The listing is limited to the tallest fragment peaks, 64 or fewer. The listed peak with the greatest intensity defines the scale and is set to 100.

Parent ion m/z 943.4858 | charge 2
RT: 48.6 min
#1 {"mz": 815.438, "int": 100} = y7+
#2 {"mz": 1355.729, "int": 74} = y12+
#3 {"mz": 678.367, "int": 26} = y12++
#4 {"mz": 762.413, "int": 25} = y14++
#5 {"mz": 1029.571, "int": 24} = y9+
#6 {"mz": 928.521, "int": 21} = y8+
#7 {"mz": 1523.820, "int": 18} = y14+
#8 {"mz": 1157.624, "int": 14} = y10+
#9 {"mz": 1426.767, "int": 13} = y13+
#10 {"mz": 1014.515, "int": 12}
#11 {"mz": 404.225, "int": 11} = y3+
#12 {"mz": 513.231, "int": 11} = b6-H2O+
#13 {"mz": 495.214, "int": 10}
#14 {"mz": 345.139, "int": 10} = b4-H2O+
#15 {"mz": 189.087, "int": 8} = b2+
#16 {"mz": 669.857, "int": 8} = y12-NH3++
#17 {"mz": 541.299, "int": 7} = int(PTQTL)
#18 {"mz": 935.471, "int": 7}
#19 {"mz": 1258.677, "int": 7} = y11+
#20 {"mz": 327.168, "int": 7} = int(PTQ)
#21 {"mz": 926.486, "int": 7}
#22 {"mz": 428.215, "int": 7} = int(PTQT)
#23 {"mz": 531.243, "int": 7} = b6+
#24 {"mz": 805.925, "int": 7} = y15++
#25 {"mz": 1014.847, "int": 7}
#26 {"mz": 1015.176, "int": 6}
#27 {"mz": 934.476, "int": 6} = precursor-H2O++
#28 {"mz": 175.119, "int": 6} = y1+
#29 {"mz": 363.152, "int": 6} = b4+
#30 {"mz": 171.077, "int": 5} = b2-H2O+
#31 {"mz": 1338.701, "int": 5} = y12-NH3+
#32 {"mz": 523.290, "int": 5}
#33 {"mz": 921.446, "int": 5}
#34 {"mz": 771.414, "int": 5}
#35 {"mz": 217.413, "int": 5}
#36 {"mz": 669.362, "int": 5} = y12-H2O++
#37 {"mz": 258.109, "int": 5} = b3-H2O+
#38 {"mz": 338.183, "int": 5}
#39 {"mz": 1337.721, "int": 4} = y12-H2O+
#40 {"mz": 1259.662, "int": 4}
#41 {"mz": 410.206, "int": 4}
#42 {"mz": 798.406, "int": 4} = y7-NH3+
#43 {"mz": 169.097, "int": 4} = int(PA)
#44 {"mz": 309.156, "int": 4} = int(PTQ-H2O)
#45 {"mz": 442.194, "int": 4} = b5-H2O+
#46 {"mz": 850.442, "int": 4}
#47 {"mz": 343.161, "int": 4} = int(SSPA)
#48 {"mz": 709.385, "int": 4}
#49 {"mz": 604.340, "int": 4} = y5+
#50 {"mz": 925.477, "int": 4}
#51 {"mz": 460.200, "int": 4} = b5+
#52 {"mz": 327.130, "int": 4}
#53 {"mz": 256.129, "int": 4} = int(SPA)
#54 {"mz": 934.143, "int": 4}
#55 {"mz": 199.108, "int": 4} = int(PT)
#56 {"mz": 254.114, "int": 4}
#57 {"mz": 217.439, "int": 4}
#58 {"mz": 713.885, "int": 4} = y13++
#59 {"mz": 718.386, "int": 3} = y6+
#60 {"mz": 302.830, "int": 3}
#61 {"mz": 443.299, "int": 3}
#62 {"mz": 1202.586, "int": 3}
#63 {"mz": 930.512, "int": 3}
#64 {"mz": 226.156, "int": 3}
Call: TSSSPAPTQTLPNSITQR, probability 99%
Modified residues: none
Monoisotopic mass: 1884.9541 Da
Precursor mass error: +1.6 ppm
Intensity explained: 80%
Bond coverage: 14 of 17
Organism: Mus musculus

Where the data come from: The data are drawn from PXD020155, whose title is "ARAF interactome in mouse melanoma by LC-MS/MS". The sample analysed here came from Mus musculus. Conditions of this sample: strain: NRAS-mutated mouse melanoma cells; material: cultured melanoma cells; medium: HAM F-12 with 10% fetal bovine serum; extract: anti-ARAF immunoprecipitation, on-bead tryptic digest. Digestion protease: trypsin. Acquired on Q Exactive HF-X with HCD.